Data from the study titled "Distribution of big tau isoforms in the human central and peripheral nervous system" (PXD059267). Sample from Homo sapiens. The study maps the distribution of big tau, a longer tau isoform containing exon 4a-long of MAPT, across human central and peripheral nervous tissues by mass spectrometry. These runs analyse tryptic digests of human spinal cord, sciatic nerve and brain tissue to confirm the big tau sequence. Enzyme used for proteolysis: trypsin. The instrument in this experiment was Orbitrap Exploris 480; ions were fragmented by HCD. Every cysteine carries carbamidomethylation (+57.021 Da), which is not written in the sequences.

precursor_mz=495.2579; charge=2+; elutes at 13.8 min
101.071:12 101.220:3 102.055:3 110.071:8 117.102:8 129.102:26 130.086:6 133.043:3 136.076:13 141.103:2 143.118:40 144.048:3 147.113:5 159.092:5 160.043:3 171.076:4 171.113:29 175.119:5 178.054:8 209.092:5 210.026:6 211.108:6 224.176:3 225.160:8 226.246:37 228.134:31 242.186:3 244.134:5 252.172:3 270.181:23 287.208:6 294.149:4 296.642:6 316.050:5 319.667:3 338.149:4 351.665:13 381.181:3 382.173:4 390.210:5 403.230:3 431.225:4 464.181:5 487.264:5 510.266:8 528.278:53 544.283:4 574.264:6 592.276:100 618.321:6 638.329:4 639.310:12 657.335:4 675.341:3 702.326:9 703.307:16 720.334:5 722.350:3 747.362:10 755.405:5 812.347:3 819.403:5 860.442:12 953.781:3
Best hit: GLVQPGGSM(ox)K
Estimated confidence: 95%
Runners-up: none
Chemical formula: C41H72N12O14S | Error: +0.1 ppm | Share of listed intensity explained: 62% | Cleavages seen: 6 of 9 | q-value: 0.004 | Peptide ends: one end was not made by the enzyme
Identified fragments:
101.071 12 immonium Q
101.220 3 unassigned
102.055 3 unassigned
110.071 8 unassigned
117.102 8 unassigned
129.102 26 y1-H2O
130.086 6 y1-NH3
133.043 3 unassigned
136.076 13 unassigned
141.103 2 unassigned
143.118 40 a2
144.048 3 unassigned
147.113 5 y1
159.092 5 unassigned
160.043 3 unassigned
171.076 4 unassigned
171.113 29 b2
175.119 5 unassigned
178.054 8 unassigned
209.092 5 unassigned
210.026 6 unassigned
211.108 6 unassigned
224.176 3 unassigned
225.160 8 unassigned
226.246 37 unassigned
228.134 31 int(VQ)
242.186 3 a3
244.134 5 unassigned
252.172 3 b3-H2O
270.181 23 b3
287.208 6 unassigned
294.149 4 y2
296.642 6 y6^2
316.050 5 unassigned
319.667 3 unassigned
338.149 4 unassigned
351.665 13 y7-H2O^2
381.181 3 y3
382.173 4 unassigned
390.210 5 unassigned
403.230 3 unassigned
431.225 4 y5-CH4SO
464.181 5 unassigned
487.264 5 unassigned
510.266 8 unassigned
528.278 53 y6-CH4SO
544.283 4 unassigned
574.264 6 y6-H2O
592.276 100 y6
618.321 6 unassigned
638.329 4 unassigned
639.310 12 unassigned
657.335 4 unassigned
675.341 3 unassigned
702.326 9 y7-H2O
703.307 16 y7-NH3
720.334 5 y7
722.350 3 unassigned
747.362 10 unassigned
755.405 5 y8-CH4SO
812.347 3 unassigned
819.403 5 y8
860.442 12 unassigned
953.781 3 unassigned